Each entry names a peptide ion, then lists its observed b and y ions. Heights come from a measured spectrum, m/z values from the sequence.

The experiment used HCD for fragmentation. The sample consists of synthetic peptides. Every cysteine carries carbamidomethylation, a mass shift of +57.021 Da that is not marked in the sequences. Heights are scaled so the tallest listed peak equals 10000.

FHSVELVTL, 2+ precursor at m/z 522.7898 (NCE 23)
132.102 2100 <y1>
233.150 9702 <y2>
285.135 600 <b2>
332.218 300 <y3>
357.184 200 <b6++>
372.167 100 <b3>
406.719 900 <b7++>
457.243 2600 <b8++>
471.235 200 <b4>
600.278 700 <b5>
713.362 3899 <b6>
812.430 10000 <b7>
913.478 2100 <b8>

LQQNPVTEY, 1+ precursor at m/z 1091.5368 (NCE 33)
182.081 400 <y1>
242.150 7202 <b2>
311.124 600 <y2>
370.208 3999 <b3>
412.171 3101 <y3>
484.251 4299 <b4>
511.240 400 <y4>
581.304 1600 <b5>
608.293 10000 <y5>
680.373 900 <b6>
722.336 500 <y6>
781.420 400 <b7>

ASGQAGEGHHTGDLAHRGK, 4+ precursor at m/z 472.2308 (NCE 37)
159.076 7700 <b2>
249.151 3601 <y4++>
284.669 1700 <y5++>
341.211 3000 <y6++>
360.235 2600 <y3>
429.222 1700 <y12+++>
477.759 1700 <y9++>
491.243 3401 <y14+++>
497.294 8999 <y4>
514.922 1200 <y15+++>
546.289 4900 <y10++>
568.331 10000 <y5>
614.818 2300 <y11++>
643.329 3301 <y12++>
681.415 8301 <y6>
707.850 1801 <y13++>
736.361 4399 <y14++>
771.880 6499 <y15++>
796.442 2000 <y7>
853.464 6499 <y8>
954.512 7998 <y9>
1091.570 6299 <y10>

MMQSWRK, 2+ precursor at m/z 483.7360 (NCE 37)
147.113 1100 <y1>
263.088 800 <b2>
303.214 1100 <y2>
352.696 300 <y5++>
391.147 300 <b3>
418.216 1300 <y6++>
489.293 1300 <y3>
576.325 7300 <y4>
704.384 10000 <y5>
835.424 5200 <y6>

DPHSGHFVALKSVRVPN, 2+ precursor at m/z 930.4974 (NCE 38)
213.087 5200 <b2>
230.114 4399 <y2>
350.146 4800 <b3>
671.383 4199 <y6>
799.478 2500 <y7>
815.944 2500 <b15++>
824.458 4900 <y15++>
864.471 4199 <b16++>
872.984 9102 <y16++>
983.600 9600 <y9>
1082.668 6099 <y10>
1229.736 10000 <y11>
1366.795 3401 <y12>
1423.817 3000 <y13>
1510.849 5498 <y14>

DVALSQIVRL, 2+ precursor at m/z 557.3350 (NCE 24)
132.102 200 <y1>
215.103 4600 <b2>
286.140 7002 <b3>
288.203 2400 <y2>
358.227 400 <y6++>
387.271 1801 <y3>
399.224 2400 <b4>
414.769 500 <y7++>
450.287 1801 <y8++>
486.256 800 <b5>
491.788 1300 <b9++>
500.355 1500 <y4>
614.314 400 <b6>
628.414 2300 <y5>
715.446 10000 <y6>
727.398 900 <b7>
826.467 700 <b8>
828.530 3899 <y7>
899.567 6299 <y8>
982.568 200 <b9>

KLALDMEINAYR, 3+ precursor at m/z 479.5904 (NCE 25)
175.119 600 <y1>
242.186 400 <b2>
262.135 700 <y4++>
271.171 100 <b5++>
313.223 300 <b3>
318.677 1600 <y5++>
338.182 1400 <y2>
401.212 700 <b7++>
409.219 2600 <y3>
426.307 600 <b4>
448.718 100 <y7++>
506.232 700 <y8++>
514.776 100 <b9++>
523.262 10000 <y4>
541.334 3301 <b5>
550.294 200 <b10++>
636.346 3601 <y5>
672.375 2900 <b6>
765.389 800 <y6>
801.417 7002 <b7>
914.502 900 <b8>
1028.544 200 <b9>

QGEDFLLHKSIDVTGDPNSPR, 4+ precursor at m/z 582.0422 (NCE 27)
175.119 200 <y1>
186.087 100 <b2>
272.172 600 <y2>
285.653 8398 <y5++>
315.130 100 <b3>
343.167 600 <y6++>
359.204 1000 <y3>
422.201 600 <y8++>
430.157 200 <b4>
461.902 100 <b12+++>
473.247 1801 <y4>
528.607 200 <b14+++>
570.299 10000 <y5>
577.225 100 <b5>
585.956 500 <b16+++>
634.835 200 <b11++>
685.326 1000 <y6>
690.309 100 <b6>
692.349 400 <b12++>
693.355 200 <y13++>
733.034 200 <y20+++>
741.883 400 <b13++>
742.348 3201 <y7>
761.884 300 <y14++>
792.407 200 <b14++>
803.393 200 <b7>
818.426 200 <y15++>
820.918 200 <b15++>
843.396 1100 <y8>
878.431 1000 <b16++>
942.464 200 <y9>

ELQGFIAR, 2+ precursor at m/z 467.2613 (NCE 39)
175.119 4800 <y1>
243.134 300 <b2>
246.156 4299 <y2>
359.240 3501 <y3>
506.309 1899 <y4>
563.330 10000 <y5>
691.389 4700 <y6>
804.473 100 <y7>

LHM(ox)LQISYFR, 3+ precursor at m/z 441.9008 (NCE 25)
175.119 700 <y1>
199.596 100 <b3++>
243.129 200 <y3++>
251.150 1000 <b2>
256.138 200 <b4++>
286.645 400 <y4++>
320.168 1600 <b5++>
322.187 1700 <y2>
398.186 1500 <b3>
420.226 400 <b7++>
485.251 3799 <y3>
511.270 1700 <b4>
572.283 10000 <y4>
639.328 3799 <b5>
685.367 3799 <y5>
752.412 400 <b6>
813.425 100 <y6>

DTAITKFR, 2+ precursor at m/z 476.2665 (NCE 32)
175.119 900 <y1>
217.082 1801 <b2>
276.169 500 <y4++>
288.119 2000 <b3>
322.187 900 <y2>
332.711 1300 <y5++>
368.229 2500 <y6++>
401.203 200 <b4>
418.753 1400 <y7++>
450.282 1700 <y3>
502.251 100 <b5>
551.330 10000 <y4>
664.414 5000 <y5>
735.451 4700 <y6>

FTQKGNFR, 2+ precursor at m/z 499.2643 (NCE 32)
175.119 6602 <y1>
249.123 1300 <b2>
311.177 1300 <y5++>
322.187 800 <y2>
375.206 800 <y6++>
425.730 5400 <y7++>
436.230 900 <y3>
493.252 10000 <y4>
621.347 7998 <y5>
749.405 5200 <y6>
850.453 900 <y7>

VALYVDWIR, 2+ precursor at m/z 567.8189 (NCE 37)
171.113 7100 <b2>
175.119 3501 <y1>
284.197 1899 <b3>
288.203 800 <y2>
474.282 8301 <y3>
589.309 4399 <y4>
661.356 100 <b6>
688.378 8198 <y5>
851.441 10000 <y6>
964.525 5400 <y7>
1035.562 3401 <y8>